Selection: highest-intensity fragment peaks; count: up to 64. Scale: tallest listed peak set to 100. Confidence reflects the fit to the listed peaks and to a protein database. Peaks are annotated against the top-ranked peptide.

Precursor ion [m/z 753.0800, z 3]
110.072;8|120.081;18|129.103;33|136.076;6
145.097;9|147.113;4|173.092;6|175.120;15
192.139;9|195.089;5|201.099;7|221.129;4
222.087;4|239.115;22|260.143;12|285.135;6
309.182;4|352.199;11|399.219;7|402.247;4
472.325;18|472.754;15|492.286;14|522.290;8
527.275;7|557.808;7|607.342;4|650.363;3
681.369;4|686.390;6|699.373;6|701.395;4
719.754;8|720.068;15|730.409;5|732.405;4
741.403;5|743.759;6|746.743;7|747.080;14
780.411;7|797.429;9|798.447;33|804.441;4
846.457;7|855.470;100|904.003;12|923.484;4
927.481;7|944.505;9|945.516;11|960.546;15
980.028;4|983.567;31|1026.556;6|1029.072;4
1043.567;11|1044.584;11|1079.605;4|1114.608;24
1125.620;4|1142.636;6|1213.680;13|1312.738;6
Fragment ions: 175.120 y1 | 472.325 y4 | 701.395 y6 | 798.447 y7 | 855.470 y8 | 983.567 y9 | 492.286 y9^2 | 1114.608 y10 | 557.808 y10^2 | 1213.680 y11 | 607.342 y11^2 | 1312.738 y12 | 730.409 y13^2 | 904.003 y16^2 | 960.546 y17^2 | 1029.072 y18^2 | 686.390 y18^3 | 1079.605 y19^2 | 720.068 y19^3 | 780.411 b7-H2O | 927.481 b8-H2O | 1125.620 b10-H2O | 173.092 a2 | 747.080 precursor-H2O^3 | 239.115 int TH | 260.143 int MK | 352.199 int THL | 110.072 imm(H) | 120.081 imm(F)
Peptide candidates: {"[Acetyl]-GTHLSLFFVVMKGPNDALLR": "99%"}
Modifications: acetylation on the N-terminus
Chemical formula: C104H165N27O27S
Calculated monoisotopic mass: 2256.2089 Da
Precursor mass error: +4.1 ppm
Matched intensity: 63%
Bonds covered: 14 of 19
From protein: TNF receptor-associated factor 2 (TRAF2, Q12933)
Neutral mass: 2256.218 Da
Order not fixed by the main ion series: S5-F7, N15-D16, A17-L19

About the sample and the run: Source species: Homo sapiens. The digesting enzyme was trypsin. Fragmentation technique: HCD.